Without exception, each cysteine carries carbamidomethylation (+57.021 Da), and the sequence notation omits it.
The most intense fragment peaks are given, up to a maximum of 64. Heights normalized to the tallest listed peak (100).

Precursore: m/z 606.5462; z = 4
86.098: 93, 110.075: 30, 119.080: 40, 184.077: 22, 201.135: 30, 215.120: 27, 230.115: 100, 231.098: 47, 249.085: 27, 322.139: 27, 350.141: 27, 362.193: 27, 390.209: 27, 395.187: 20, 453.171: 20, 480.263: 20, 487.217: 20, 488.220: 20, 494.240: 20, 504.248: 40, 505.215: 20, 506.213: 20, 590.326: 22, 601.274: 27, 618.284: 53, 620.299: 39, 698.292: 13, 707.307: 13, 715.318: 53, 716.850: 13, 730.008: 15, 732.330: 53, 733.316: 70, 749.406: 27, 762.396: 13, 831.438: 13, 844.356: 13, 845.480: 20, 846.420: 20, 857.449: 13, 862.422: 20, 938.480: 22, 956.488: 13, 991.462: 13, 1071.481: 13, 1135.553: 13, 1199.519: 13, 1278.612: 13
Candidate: TQTQLQQQHLENQINN[Deamidated]NSQR [tentative]; TQTQLQQQHLENQIN[Deamidated]NNSQR [speculative]; TQTQLQQQHLEN[Deamidated]QINNNSQR [speculative]; TQTQLQQQHLENQ[Deamidated]INNNSQR [speculative]
The fragments leave the site open.
Neutral mass: 2422.156 Da
Fragment ions (first sequence):
Imm-L/I: 86.10
Imm-H: 110.08
b2: 230.12
y3: 390.21
y4-NH3: 487.22
internal-HLEN: 494.24
y4: 504.25
y5-H2O: 601.27
y6-H2O: 715.32
b12-NH3++: 716.85
y6: 733.32
y7: 846.42
y14++: 862.42
b8-H2O: 938.48
b8: 956.49
y9-NH3: 1071.48
y10-H2O: 1199.52

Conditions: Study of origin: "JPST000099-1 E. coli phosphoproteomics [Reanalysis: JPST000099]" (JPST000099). The analysed material came from Escherichia coli. Sample conditions: extract: phosphopeptide enrichment. The enzyme used for digestion was trypsin. MS/MS acquired on TripleTOF 5600.